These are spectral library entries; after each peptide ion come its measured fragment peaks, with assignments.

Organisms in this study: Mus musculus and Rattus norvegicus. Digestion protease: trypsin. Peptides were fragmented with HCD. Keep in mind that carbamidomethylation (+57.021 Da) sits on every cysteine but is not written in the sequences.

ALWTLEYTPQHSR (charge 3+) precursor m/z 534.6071
add_peak(101.071, 13) [imm(Q)] / add_peak(102.055, 18) [imm(E)] / add_peak(104.053, 8) / add_peak(110.071, 35) [imm(H)] / add_peak(115.087, 9) /
add_peak(120.081, 35) / add_peak(128.107, 7) / add_peak(129.102, 29) / add_peak(130.065, 25) / add_peak(130.086, 5) /
add_peak(132.081, 15) / add_peak(136.075, 100) [imm(Y)] / add_peak(143.081, 5) / add_peak(147.113, 18) / add_peak(156.076, 18) /
add_peak(157.133, 59) [a(2)] / add_peak(159.091, 91) [imm(W)] / add_peak(169.134, 6) / add_peak(170.059, 12) / add_peak(171.149, 7) /
add_peak(173.128, 45) / add_peak(175.119, 24) [y(1)] / add_peak(185.128, 20) [b(2)] / add_peak(187.086, 8) / add_peak(187.108, 7) /
add_peak(187.144, 31) / add_peak(197.129, 9) / add_peak(199.070, 6) / add_peak(199.180, 10) / add_peak(201.123, 20) /
add_peak(211.459, 10) / add_peak(212.102, 6) / add_peak(215.139, 23) / add_peak(221.090, 5) / add_peak(225.098, 6) /
add_peak(232.140, 7) / add_peak(233.091, 13) / add_peak(243.135, 10) / add_peak(253.096, 5) / add_peak(260.139, 6) /
add_peak(261.086, 8) / add_peak(262.118, 6) / add_peak(262.150, 7) [y(2)] / add_peak(265.118, 9) / add_peak(267.108, 5) /
add_peak(270.123, 6) / add_peak(271.107, 5) / add_peak(274.187, 6) / add_peak(278.113, 32) / add_peak(288.134, 10) /
add_peak(288.204, 5) / add_peak(293.112, 5) / add_peak(302.372, 7) / add_peak(312.664, 10) [y(5)²⁺] / add_peak(332.161, 7) /
add_peak(344.182, 5) [int(TLE)] / add_peak(363.188, 8) [y(6)²⁺] / add_peak(369.198, 8) / add_peak(399.211, 11) [y(3)] / add_peak(426.746, 6) /
add_peak(431.203, 6) / add_peak(435.258, 35) / add_peak(479.227, 6) / add_peak(497.294, 7) / add_peak(500.238, 5) [y(8)-H2O²⁺] /
add_peak(504.278, 8) / add_peak(507.739, 8) / add_peak(509.245, 6) [y(8)²⁺] / add_peak(526.819, 7) / add_peak(545.244, 8) /
add_peak(555.311, 5) / add_peak(558.298, 5) / add_peak(563.259, 6) / add_peak(565.784, 7) [y(9)²⁺] / add_peak(572.266, 7) /
add_peak(596.646, 7) / add_peak(606.313, 5) [y(5)-H2O] / add_peak(607.298, 6) [y(5)-NH3] / add_peak(610.316, 6) / add_peak(617.362, 5) /
add_peak(624.319, 52) [y(5)] / add_peak(650.993, 6) / add_peak(654.294, 5) / add_peak(658.407, 9) / add_peak(664.384, 8) /
add_peak(692.307, 14) / add_peak(725.369, 21) [y(6)] / add_peak(735.414, 8) / add_peak(737.395, 7) / add_peak(772.450, 8) /
add_peak(786.911, 5) / add_peak(791.384, 7) / add_peak(805.446, 7) / add_peak(813.492, 5) / add_peak(829.526, 5) /
add_peak(869.511, 29) / add_peak(888.424, 27) [y(7)] / add_peak(1014.465, 5) / add_peak(1017.473, 18) [y(8)] / add_peak(1130.562, 9) [y(9)]
Estimated probability: 99%